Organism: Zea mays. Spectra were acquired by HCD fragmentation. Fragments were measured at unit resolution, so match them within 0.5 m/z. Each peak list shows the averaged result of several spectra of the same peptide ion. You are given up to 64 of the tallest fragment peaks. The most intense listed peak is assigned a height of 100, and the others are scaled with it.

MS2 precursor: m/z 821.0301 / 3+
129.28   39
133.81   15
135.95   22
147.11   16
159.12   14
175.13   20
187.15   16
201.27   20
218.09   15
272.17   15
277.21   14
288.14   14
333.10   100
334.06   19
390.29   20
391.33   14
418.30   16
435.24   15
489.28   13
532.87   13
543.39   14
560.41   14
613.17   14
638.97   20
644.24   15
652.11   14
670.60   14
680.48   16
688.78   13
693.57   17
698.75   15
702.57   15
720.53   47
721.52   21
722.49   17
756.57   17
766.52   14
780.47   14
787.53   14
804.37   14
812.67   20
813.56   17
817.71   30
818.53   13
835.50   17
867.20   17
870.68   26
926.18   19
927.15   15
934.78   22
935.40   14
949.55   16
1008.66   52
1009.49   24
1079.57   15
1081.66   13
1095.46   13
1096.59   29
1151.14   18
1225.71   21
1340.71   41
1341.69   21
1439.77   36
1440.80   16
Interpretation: C[Carbamidomethyl]GDLFENSVVDEFNDC[Carbamidomethyl]AVSRK (very high, 99%)
Matched intensity: 49%
Cleavages seen: 16 of 20
Stretches of unproven order: N7-V9, D15-C16, S19-R20
Ions assigned: 129.28 -> y1-H2O; 147.11 -> y1; 218.09 -> b2; 333.10 -> b3; 390.29 -> y3; 418.30 -> a4 or y7(2+); 489.28 -> y4; 543.39 -> y5-NH3; 560.41 -> y5; 720.53 -> y6 or y12(2+); 835.50 -> y7; 870.68 -> y15(2+); 926.18 -> y16-H2O(2+); 935.40 -> y16(2+); 949.55 -> y8; 1008.66 -> y17(2+); 1079.57 -> y9-NH3; 1096.59 -> y9; 1151.14 -> y20(2+); 1225.71 -> y10; 1340.71 -> y11; 1341.69 -> y11 iso1; 1439.77 -> y12; 1440.80 -> y12 iso1